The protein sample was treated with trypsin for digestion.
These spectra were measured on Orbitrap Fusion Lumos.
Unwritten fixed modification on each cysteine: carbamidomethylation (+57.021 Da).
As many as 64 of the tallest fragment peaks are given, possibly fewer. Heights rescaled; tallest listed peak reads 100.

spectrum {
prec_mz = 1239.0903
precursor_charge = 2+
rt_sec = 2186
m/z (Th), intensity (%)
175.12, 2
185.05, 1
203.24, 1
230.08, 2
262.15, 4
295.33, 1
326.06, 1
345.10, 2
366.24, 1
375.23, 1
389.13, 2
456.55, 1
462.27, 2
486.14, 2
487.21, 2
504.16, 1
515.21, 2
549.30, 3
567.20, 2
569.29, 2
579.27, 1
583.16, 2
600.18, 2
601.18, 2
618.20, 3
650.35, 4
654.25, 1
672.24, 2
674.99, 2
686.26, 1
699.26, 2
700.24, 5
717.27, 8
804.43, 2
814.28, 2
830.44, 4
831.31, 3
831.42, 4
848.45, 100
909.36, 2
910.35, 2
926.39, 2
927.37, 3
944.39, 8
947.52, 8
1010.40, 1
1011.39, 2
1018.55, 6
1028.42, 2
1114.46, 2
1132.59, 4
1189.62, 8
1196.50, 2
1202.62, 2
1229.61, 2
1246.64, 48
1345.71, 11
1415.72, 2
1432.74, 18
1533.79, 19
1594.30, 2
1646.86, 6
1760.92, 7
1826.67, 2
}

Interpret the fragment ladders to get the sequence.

The precursor ion (m/z 1239.0903, charge 2+) has a neutral mass of 2476.166 Da.

y ladder, starting at 19.018 for water plus a proton, read from the C-terminus:
y1 175.12: +156.10 = R
y2 262.15: +87.03 = S
y3 375.23: +113.08 = L/I
y4 462.27: +87.04 = S
y5 549.30: +87.03 = S
y6 650.35: +101.05 = T
y8 848.45: +198.10 = a gap consistent with P + T
y9 947.52: +99.07 = V
y10 1018.55: +71.03 = A
y11 1132.59: +114.04 = N
y12 1189.62: +57.03 = G
y13 1246.64: +57.02 = G
y14 1345.71: +99.07 = V
y15 1432.74: +87.03 = S
y16 1533.79: +101.05 = T
y17 1646.86: +113.07 = L/I
y18 1760.92: +114.06 = N
The gap from the last y ion to the whole peptide (MH+) is 716.25, which corresponds to an unassigned stretch

Reading from the N-terminal end, the b series starts at a proton (1.007):
b(n) 389.13: +388.12 = an unassigned stretch
b(n) 504.16: +115.03 = D
b(n) 618.20: +114.04 = N
b(n) 717.27: +99.07 = V
b(n) 831.31: +114.04 = N
b(n) 944.39: +113.08 = L/I

Combined: [388.12]DNVNLTSVGGNAV[198.10]TSSLSR. These steps give only the mass of each gap. L is written for L/I.

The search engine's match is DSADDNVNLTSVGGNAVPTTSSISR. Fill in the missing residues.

- DSAD: calculated 388.123, observed 388.12
- PT: calculated 198.100, observed 198.10
Whole peptide: calculated 2476.168 Da, measured 2476.166.

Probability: 0.99
Peaks accounted for:
175.12 → y1
185.05 → b2-H2O
230.08 → internal DN
262.15 → y2
345.10 → internal DDN
375.23 → y3
389.13 → b4
462.27 → y4
486.14 → b5-H2O
504.16 → b5
549.30 → y5
600.18 → b6-H2O
601.18 → b6-NH3
618.20 → b6
650.35 → y6
699.26 → b7-H2O
700.24 → b7-NH3
717.27 → b7
814.28 → b8-NH3
830.44 → y8-H2O
831.31 → b8
831.42 → y8-NH3
848.45 → y8
926.39 → b9-H2O
927.37 → b9-NH3
944.39 → b9
947.52 → y9
1018.55 → y10
1028.42 → b10-NH3
1114.46 → b11-H2O
1132.59 → y11
1189.62 → y12
1229.61 → y13-NH3
1246.64 → y13
1345.71 → y14
1415.72 → y15-NH3
1432.74 → y15
1533.79 → y16
1646.86 → y17
1760.92 → y18